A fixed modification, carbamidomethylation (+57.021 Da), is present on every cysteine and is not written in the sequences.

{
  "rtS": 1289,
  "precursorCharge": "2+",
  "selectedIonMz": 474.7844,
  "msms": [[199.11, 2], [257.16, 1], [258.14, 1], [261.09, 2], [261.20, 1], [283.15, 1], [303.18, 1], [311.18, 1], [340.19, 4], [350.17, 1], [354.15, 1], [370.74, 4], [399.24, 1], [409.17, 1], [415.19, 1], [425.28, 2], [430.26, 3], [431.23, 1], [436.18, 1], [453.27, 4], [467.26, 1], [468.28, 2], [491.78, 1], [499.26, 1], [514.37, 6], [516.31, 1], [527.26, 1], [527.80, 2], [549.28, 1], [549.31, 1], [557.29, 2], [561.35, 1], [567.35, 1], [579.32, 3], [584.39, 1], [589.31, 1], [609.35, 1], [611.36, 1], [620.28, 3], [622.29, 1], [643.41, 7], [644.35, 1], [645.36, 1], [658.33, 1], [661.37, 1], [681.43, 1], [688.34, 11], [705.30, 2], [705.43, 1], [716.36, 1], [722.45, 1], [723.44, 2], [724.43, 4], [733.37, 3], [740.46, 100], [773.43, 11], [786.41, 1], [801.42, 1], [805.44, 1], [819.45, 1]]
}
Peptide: AHPEILIR
Posterior probability: 98%
Mods: none | Formula: C43H73N13O11 | Monoisotopic mass: 947.5553 Da | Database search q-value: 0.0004 | Observed mass: 947.554 Da
Ion assignments: [(514.37, "y4"), (643.41, "y5"), (740.46, "y6"), (370.74, "y6^2"), (661.37, "b6"), (722.45, "y6-H2O"), (723.44, "y6-NH3"), (430.26, "y7-H2O^2"), (340.19, "int PEI"), (453.27, "int PEIL")]

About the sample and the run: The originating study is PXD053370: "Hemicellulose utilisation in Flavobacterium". This sample is of Flavobacterium sp. F52 origin. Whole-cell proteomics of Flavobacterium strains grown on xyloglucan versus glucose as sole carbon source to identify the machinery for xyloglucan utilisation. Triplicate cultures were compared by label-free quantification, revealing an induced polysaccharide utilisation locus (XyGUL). Recorded for this sample: material: whole cells; medium: minimal A medium with glucose. The proteins were cleaved with trypsin. Note that the instrument was Orbitrap Fusion.